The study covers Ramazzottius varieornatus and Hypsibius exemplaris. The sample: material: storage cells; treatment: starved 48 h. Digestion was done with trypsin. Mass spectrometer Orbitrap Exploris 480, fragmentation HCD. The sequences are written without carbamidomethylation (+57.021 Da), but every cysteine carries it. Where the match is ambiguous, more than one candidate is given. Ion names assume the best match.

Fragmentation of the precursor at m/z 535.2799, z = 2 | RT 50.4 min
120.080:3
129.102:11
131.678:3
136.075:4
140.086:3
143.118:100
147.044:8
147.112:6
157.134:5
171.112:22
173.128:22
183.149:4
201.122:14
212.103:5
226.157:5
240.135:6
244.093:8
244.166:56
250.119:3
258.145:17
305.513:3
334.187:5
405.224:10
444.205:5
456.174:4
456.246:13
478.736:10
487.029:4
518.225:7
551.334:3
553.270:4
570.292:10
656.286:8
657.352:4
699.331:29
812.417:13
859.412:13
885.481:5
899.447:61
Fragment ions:
147.112: y1 +K
244.166: y2 +P
456.246: y4 +PD
570.292: y5 +N
699.331: y6 +E
812.417: y7 +L
899.447: y8 +S
171.112: b2 +GI
258.145: b3 +S
129.102: y1-H2O
226.157: y2-H2O
553.270: y5-NH3
240.135: b3-H2O
143.118: a2
173.128: int(IS-CO)
201.122: int(IS)
212.103: int(NP)
244.093: int(EN)
456.174: int(ENPD)
Peptide candidates: {"GISLENPDPK": "99%"}
PTMs: none
Formula: C46H76N12O17
Mass error: +0.1 ppm
Share of listed intensity explained: 79%
Cleavages seen: 7 of 9
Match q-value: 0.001
From protein: Vacuolar protein sorting-associated protein 13 (RvY_17060-1, A0A1D1W7X1)
Location: 1111-1120
Species: Ramazzottius varieornatus
Order not fixed by the main ion series: G1-I2, P7-D8